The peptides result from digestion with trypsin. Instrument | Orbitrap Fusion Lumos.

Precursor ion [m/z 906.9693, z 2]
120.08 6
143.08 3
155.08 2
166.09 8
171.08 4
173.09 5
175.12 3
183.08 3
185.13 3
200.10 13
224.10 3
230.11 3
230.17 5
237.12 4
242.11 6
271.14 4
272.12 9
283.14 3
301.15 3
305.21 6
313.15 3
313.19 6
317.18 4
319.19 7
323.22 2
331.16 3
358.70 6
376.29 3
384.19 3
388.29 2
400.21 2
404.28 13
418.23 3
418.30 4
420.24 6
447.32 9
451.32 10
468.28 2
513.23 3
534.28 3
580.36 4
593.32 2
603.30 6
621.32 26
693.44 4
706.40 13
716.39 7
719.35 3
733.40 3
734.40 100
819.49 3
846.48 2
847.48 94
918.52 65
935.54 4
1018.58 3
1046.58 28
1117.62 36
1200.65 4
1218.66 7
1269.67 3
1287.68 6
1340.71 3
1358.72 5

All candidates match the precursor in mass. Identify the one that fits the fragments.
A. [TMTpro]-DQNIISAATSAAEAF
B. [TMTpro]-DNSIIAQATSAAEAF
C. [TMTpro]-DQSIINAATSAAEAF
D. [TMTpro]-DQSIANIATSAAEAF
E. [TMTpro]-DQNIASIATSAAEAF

Answer B: [TMTpro]-DNSIIAQATSAAEAF.

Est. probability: 0.99
Peak labels:
mz,ion
166.09,y1 +F
237.12,y2 +A
420.24,b1 +[TMTpro]-D
534.28,b2 +N
621.32,b3 +S
734.40,b4 +I
847.48,b5 +I
918.52,b6 +A
1046.58,b7 +Q
1117.62,b8 +A
1218.66,b9 +T
603.30,b3-H2O
716.39,b4-H2O
1200.65,b9-H2O
1287.68,b10-H2O
1358.72,b11-H2O
593.32,a3
706.40,a4
819.49,a5
1018.58,a7
143.08,int AA
155.08,int AT-H2O
173.09,int AT
185.13,int IA
200.10,int AQ
230.11,int SAA
271.14,int AQA
272.12,int AAE
283.14,int QAT-H2O
301.15,int QAT
313.19,int IAQ
331.16,int ATSA
120.08,imm F
305.21,intact tag